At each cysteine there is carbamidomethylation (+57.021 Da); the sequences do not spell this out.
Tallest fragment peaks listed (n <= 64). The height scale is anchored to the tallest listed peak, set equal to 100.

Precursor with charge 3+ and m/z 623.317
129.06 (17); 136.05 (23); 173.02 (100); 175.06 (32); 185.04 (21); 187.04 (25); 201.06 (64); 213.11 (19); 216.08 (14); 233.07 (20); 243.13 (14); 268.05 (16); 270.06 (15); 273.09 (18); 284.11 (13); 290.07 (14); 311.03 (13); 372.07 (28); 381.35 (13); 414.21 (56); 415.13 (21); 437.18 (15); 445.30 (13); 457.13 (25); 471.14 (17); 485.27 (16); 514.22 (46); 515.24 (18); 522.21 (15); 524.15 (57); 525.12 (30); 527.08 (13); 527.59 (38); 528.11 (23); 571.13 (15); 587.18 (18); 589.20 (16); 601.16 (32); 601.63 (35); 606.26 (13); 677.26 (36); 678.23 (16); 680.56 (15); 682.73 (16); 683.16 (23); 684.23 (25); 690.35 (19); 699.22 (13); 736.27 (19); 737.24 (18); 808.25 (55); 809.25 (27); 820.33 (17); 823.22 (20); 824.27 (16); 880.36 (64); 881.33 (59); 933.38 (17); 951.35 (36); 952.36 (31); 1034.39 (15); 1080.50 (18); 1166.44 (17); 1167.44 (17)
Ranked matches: {"SLVDSSISQAGSLVSFDR": "99%"}
PTMs: none
Elemental formula: C79H130N22O30
Source protein: Alanine--tRNA ligase (alaS, Q10VG8)
Position in protein: 573-590
Taxon: Trichodesmium erythraeum
Neutral mass: 1866.929 Da
Order not shown by the fragments: S1-L2, V3-S6, S8-Q9, L13-V14
Ions assigned:
175.06	y1 +R
290.07	y2 +D
437.18	y3 +F
524.15	y4 +S
736.27	y6 +LV
823.22	y7 +S
880.36	y8 +G
951.35	y9 +A
1166.44	y11 +SQ
201.06	b2 +SL
589.20	b6
273.09	y2-17
606.26	y5-17
933.38	y9-18
571.13	b6-18
514.22	b11-18^2
173.02	a2
684.23	b7-18 or y13^2

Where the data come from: The sample was sourced from Trichodesmium erythraeum IMS101. Conditions of this sample: strain: IMS101. For digestion, trypsin was used. Acquisition instrument: Orbitrap Fusion. The fragment scans are low resolution (about ±0.5 m/z).